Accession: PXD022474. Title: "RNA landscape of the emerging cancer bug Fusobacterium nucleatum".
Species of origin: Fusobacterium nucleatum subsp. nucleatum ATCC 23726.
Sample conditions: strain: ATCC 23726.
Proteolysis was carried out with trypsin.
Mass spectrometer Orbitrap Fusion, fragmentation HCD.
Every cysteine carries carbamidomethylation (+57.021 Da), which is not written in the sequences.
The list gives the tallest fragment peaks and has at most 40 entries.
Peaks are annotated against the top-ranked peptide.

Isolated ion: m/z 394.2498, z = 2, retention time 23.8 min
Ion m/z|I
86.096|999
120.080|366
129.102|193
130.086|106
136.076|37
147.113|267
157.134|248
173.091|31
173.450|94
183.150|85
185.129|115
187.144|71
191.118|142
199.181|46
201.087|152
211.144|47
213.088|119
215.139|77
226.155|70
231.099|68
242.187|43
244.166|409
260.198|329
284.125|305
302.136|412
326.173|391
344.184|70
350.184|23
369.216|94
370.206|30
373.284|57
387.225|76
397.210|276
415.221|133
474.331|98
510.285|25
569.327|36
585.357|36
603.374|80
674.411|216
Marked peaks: 147.113 (y1 +K) | 260.198 (y2 +I) | 373.284 (y3 +I) | 474.331 (y4 +T) | 603.374 (y5 +E) | 674.411 (y6 +A) | 185.129 (b2 +IA) | 415.221 (b4 +ET) | 129.102 (y1-H2O) | 130.086 (y1-NH3) | 242.187 (y2-H2O) | 585.357 (y5-H2O) | 397.210 (b4-H2O) | 157.134 (a2) | 387.225 (a4) | 173.091 (internal AE-CO) | 187.144 (internal TI-CO) | 201.087 (internal AE) | 213.088 (internal ET-H2O) | 215.139 (internal TI) | 231.099 (internal ET) | 284.125 (internal AET-H2O) | 302.136 (internal AET) | 326.173 (internal ETI-H2O) | 344.184 (internal ETI) | 86.096 (immonium L/I)
Peptide call: IAETIIK (about even); or LAETIIK (about even)
Precursor neutral mass: 786.485 Da